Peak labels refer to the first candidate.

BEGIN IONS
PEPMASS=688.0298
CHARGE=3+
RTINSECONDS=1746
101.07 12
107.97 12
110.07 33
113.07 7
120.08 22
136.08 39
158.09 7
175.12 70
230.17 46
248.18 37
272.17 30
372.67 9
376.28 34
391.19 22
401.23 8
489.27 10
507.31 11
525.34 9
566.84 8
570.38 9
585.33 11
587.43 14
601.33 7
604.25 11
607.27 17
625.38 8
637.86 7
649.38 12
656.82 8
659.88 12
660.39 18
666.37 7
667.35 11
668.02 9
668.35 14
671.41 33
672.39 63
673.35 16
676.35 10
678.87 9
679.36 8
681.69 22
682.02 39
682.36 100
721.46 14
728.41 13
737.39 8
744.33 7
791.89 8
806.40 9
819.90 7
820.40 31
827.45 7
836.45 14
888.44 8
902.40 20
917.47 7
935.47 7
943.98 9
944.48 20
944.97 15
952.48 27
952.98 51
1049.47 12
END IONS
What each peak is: 175.12 is y1+, 391.19 is y3+, 607.27 is y5+, 744.33 is y6+, 372.67 is y6++, 902.40 is y8+, 1049.47 is y9+, 888.44 is y15++, 507.31 is b7++, 659.88 is b10++, 728.41 is b11++, 836.45 is b13++, 944.48 is b15++, 158.09 is y1-NH3+, 525.34 is b3-NH3+, 721.46 is b5-NH3+, 935.47 is b15-H2O++, 682.02 is parent-H2O+++, 682.36 is parent-NH3+++, 101.07 is imm(Q), 110.07 is imm(H), 120.08 is imm(F), 230.17 is whole tag, 660.39 is b10++ M+1
Best candidate: [TMT6plex]-GVRPVFQFGTHSESER
Probability: 90%
Monoisotopic mass: 2061.0595 Da | Mass error: +3.9 ppm | Backbone bonds with an ion: 7 of 15

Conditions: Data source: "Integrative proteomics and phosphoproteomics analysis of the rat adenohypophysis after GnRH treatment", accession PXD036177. The material is from Rattus norvegicus. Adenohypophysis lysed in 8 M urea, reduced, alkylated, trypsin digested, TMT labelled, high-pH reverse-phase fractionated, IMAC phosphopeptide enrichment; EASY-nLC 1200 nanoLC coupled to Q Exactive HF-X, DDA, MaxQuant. Sample conditions: material: adenohypophysis; multiplexed conditions: negative control and GnRH (gonadorelin) treated. Cleavage enzyme: trypsin. The technique used to fragment the peptides was HCD.